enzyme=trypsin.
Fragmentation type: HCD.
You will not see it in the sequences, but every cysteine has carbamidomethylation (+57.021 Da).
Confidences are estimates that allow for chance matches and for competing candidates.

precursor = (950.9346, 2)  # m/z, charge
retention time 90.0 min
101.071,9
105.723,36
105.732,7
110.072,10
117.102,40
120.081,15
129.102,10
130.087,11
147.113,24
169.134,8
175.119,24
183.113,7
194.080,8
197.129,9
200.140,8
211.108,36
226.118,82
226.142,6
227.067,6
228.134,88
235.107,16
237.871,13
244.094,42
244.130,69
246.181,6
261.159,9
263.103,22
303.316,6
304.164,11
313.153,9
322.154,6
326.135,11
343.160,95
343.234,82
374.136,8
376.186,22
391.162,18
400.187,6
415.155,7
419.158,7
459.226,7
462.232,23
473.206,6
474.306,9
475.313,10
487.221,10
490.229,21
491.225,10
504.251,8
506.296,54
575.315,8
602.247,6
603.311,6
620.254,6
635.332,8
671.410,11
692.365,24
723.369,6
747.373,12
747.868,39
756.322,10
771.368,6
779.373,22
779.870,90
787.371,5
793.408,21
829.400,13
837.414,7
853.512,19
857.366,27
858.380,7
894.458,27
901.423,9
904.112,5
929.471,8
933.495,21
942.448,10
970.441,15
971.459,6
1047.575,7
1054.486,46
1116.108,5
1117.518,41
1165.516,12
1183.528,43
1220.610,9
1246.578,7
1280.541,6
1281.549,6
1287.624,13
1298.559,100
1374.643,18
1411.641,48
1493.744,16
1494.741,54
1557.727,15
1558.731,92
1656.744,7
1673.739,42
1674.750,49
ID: VQDFLDECTTGEYPVK, probability 99%
Calculated monoisotopic mass: 1899.8560 Da
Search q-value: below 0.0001
Order not fixed by the main ion series: V1-Q2, G11-E12
Fragment assignments:
- 101.071: imm Q
- 120.081: imm F
- 129.102: y1-H2O+
- 130.087: y1-NH3+
- 147.113: y1+
- 169.134: int. PV-CO
- 197.129: int. PV
- 200.140: a2+
- 211.108: b2-NH3+
- 228.134: b2+
- 235.107: int. DF-CO
- 244.094: int. QD
- 246.181: y2+
- 261.159: int. FL
- 263.103: int. DF
- 326.135: b3-NH3+
- 343.160: b3+
- 343.234: y3+
- 376.186: int. DFL
- 391.162: int. QDF
- 462.232: a4+
- 473.206: b4-NH3+
- 490.229: b4+
- 506.296: y4+
- 575.315: a5+
- 603.311: b5+
- 692.365: y6+
- 793.408: y7+
- 894.458: y8+
- 1054.486: y9+
- 1165.516: y10-H2O+
- 1183.528: y10+
- 1280.541: y11-H2O+
- 1281.549: y11-H2O+ M+1
- 1298.559: y11+
- 1411.641: y12+
- 1673.739: y14+
- 1674.750: y14+ M+1